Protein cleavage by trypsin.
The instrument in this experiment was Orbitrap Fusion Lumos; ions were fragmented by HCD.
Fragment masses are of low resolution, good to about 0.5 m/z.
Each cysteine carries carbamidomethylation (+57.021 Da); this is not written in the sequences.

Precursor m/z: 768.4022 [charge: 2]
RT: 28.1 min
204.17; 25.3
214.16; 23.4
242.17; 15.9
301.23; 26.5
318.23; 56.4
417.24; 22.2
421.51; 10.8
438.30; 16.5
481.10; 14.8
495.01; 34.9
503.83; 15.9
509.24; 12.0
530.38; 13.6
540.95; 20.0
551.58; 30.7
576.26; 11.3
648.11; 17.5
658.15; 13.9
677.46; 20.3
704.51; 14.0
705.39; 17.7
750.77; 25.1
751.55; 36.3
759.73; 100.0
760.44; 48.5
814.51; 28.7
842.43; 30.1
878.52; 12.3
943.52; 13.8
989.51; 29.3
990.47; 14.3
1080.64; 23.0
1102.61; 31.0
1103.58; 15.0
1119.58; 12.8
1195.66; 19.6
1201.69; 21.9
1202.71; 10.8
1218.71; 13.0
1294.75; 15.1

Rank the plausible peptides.
QLVDHEHFLVNGK (confidence 99%)

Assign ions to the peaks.
204.17 is y2 | 318.23 is y3 | 417.24 is y4 | 530.38 is y5 | 677.46 is y6 | 814.51 is y7 | 943.52 is y8 | 1080.64 is y9 | 540.95 is y9++ | 1195.66 is y10 | 1294.75 is y11 | 648.11 is y11++ | 242.17 is b2 | 503.83 is b8++ | 1119.58 is b9 | 1218.71 is b10 | 301.23 is y3-NH3 | 438.30 is b4-H2O | 576.26 is b5-NH3 | 705.39 is b6-NH3 | 842.43 is b7-NH3 | 989.51 is b8-NH3 | 1102.61 is b9-NH3 | 1201.69 is b10-NH3 | 214.16 is a2 | 704.51 is y12++ or b6-H2O | 759.73 is parent-H2O++ | 990.47 is b8-NH3 isotope | 1103.58 is b9-NH3 isotope | 1202.71 is b10-NH3 isotope

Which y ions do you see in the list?
y2, y3, y4, y5, y6, y7, y8, y9, y10 and y11.